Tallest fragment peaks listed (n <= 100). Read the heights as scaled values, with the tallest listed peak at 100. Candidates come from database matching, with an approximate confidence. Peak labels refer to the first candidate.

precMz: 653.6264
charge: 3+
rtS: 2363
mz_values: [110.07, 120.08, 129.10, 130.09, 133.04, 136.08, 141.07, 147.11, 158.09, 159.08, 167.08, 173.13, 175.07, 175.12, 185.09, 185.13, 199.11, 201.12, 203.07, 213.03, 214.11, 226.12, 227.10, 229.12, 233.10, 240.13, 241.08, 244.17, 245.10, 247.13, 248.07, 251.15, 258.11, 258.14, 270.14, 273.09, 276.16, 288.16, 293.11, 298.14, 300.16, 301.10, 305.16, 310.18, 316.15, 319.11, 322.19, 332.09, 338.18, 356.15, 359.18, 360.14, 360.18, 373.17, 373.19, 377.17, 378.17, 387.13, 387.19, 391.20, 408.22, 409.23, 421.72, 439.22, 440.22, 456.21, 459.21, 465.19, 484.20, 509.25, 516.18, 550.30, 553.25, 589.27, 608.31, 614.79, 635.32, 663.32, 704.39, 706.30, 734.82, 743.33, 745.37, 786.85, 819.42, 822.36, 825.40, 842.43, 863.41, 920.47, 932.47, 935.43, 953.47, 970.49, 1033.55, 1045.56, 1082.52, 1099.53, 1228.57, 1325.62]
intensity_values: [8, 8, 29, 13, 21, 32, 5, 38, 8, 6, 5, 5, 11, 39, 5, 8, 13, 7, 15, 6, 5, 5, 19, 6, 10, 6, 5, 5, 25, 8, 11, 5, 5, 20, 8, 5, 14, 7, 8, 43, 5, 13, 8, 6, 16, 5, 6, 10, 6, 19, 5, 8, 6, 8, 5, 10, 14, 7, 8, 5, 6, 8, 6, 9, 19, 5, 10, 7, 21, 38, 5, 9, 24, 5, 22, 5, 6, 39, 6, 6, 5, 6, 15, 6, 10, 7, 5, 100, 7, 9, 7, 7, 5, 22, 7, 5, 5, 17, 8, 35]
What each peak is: y1 +R = 175.12, y2 +Y = 338.18, y4 +GN = 509.25, y5 +V = 608.31, y6 +H = 745.37, y6++ = 373.19, y7 +P = 842.43, y7++ = 421.72, y8 +Q = 970.49, y9 +E = 1099.53, y10 +E = 1228.57, y10++ = 614.79, y11 +P = 1325.62, y11++ = 663.32, y12++ +C[Carbamidomethyl] = 743.33, y13++ +S = 786.85, y14++ +A = 822.36, b2 +N[Deamidated]S = 203.07, b3 +I = 316.15, b4 +A = 387.19, y1-NH3 = 158.09, y7-NH3 = 825.40, y8-NH3 = 953.47, y12-NH3++ = 734.82, b3-H2O = 298.14, b5-H2O = 456.21, a2 = 175.07, a3 = 288.16, int AS-H2O = 141.07, int AS = 159.08, int SI-CO = 173.13, int IA = 185.13, int PE-CO = 199.11, int SI = 201.12, int QP = 226.12, int PE = 227.10, int SC[Carbamidomethyl] = 248.07, int EQ = 258.11, int ASC[Carbamidomethyl]-H2O = 301.10, int ASC[Carbamidomethyl] = 319.11, int PEE = 356.15, int C[Carbamidomethyl]PE = 387.13, int PEEQ = 484.20, int C[Carbamidomethyl]PEE = 516.18, immonium H = 110.07, immonium C(cam) = 133.04, immonium Y = 136.08
What it could be:
1. N[Deamidated]SIASC[Carbamidomethyl]PEEQPHVGNYR	99%
Chemical formula: C81H123N25O30S
Calculated mass: 1957.8588 Da
Error: -0.7 ppm
Cleavages seen: 14 of 16
Protein match: MAP/microtubule affinity-regulating kinase 4 (MARK4, Q96L34)
Species: Homo sapiens
Stretches of unproven order: N1-S2, G14-N15

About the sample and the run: Sample origin: Homo sapiens. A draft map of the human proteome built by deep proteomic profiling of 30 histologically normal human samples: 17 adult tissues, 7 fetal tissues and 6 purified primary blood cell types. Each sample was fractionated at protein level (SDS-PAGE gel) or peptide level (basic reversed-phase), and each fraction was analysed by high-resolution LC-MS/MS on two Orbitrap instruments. Recorded for this sample: clinical group: histologically normal; time: adult; material: frontal cortex; extract: basic reversed-phase peptide fractionation; method: basic reversed-phase fractionation, LTQ Orbitrap Elite; fraction: 16. The protein sample was treated with trypsin for digestion. Precursors were fragmented using HCD.